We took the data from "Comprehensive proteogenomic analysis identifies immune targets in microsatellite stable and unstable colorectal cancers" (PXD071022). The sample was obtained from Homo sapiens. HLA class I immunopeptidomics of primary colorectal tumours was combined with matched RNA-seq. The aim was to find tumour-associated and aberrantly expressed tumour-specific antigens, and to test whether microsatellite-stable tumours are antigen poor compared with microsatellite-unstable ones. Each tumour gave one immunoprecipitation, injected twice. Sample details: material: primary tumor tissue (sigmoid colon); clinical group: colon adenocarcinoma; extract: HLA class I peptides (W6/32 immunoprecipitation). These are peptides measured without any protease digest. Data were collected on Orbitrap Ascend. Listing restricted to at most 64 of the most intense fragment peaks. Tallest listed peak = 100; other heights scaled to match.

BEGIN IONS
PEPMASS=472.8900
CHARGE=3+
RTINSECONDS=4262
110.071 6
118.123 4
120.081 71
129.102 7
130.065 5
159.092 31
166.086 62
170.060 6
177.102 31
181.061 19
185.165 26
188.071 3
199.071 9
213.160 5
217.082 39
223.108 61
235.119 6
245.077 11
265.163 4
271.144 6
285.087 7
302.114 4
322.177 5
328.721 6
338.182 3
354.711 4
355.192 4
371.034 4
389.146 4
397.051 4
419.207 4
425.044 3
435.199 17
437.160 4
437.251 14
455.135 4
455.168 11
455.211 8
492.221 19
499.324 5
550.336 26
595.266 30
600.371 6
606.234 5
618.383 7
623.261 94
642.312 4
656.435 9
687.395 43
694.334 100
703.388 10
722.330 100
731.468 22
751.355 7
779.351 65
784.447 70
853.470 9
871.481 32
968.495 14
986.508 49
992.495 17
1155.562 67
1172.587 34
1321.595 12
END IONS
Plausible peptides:
- DEWDSPHIVRY	firm, 99%
Elemental formula: C64H89N17O20 | Theoretical neutral mass: 1415.6470 Da | Mass error: +0.8 ppm | Matched intensity: 33% | Bonds covered: 8 of 10 | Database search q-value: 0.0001 | From protein: Prolyl 4-hydroxylase subunit alpha-2 (P4HA2, O15460) | Stretches of unproven order: D1-E2, R10-Y11
Ion assignments: 338.182: y2; 437.251: y3; 550.336: y4; 687.395: y5; 784.447: y6; 871.481: y7; 986.508: y8; 1172.587: y9; 245.077: b2; 853.470: y7-H2O; 968.495: y8-H2O; 1155.562: y9-NH3; 642.312: y10-H2O 2+; 217.082: a2; 389.146: int WDS; 110.071: immonium H; 159.092: immonium W
Looks chimeric with: RYDGMVGF (2+), giving 166.086: y1; 223.108: y2; 322.177: y3; 435.199: b3; 492.221: b4; 623.261: b5; 722.330: b6; 779.351: b7